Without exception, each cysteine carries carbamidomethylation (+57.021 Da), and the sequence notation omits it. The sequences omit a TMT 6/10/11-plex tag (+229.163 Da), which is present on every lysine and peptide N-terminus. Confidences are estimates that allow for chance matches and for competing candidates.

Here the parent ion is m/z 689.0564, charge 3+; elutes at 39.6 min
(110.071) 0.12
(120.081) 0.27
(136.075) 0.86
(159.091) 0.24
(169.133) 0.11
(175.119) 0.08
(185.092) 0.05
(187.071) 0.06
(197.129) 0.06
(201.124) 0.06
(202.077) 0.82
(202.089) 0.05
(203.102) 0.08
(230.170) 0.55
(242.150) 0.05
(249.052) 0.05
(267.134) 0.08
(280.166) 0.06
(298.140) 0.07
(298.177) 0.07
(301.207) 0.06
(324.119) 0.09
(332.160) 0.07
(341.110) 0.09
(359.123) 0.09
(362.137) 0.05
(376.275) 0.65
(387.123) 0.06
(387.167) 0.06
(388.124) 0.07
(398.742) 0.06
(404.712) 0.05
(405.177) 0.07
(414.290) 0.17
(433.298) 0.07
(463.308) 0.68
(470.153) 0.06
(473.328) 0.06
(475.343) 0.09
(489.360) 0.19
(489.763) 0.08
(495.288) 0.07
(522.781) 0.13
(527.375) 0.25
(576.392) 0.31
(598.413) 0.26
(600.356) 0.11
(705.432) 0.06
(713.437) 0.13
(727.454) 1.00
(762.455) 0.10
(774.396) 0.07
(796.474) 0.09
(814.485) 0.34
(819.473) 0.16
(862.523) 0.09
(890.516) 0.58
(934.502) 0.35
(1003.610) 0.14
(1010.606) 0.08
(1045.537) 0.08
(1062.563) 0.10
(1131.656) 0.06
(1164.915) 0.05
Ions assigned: [(376.28, "y1"), (463.31, "y2"), (576.39, "y3"), (705.43, "y4"), (762.46, "y5"), (819.47, "y6"), (934.50, "y7"), (1062.56, "y8"), (301.21, "b1"), (414.29, "b2"), (527.38, "b3"), (598.41, "b4"), (727.45, "b5"), (890.52, "b6"), (1003.61, "b7"), (1131.66, "b8"), (1045.54, "y8-NH3"), (522.78, "y8-H2O++"), (862.52, "a6"), (187.07, "internal GE"), (201.12, "internal IS"), (242.15, "internal LQ"), (136.08, "imm(Y)"), (230.17, "intact tag")]
Candidate sequences:
- ALIAEYLQN(deam)GGEISK (near certain, 99%)
Formula: C87[13C]8H155N19[15N]2O29 | Error: -1.7 ppm | Explained intensity: 60% | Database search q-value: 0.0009 | Observed mass: 2064.147 Da | Residues whose order the peaks leave open: none

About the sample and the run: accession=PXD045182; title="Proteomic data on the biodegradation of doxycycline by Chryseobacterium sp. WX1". Sample: Chryseobacterium sp. P567. Enzyme used for proteolysis: trypsin. MS2 spectra: HCD, acquired on Orbitrap Exploris 480.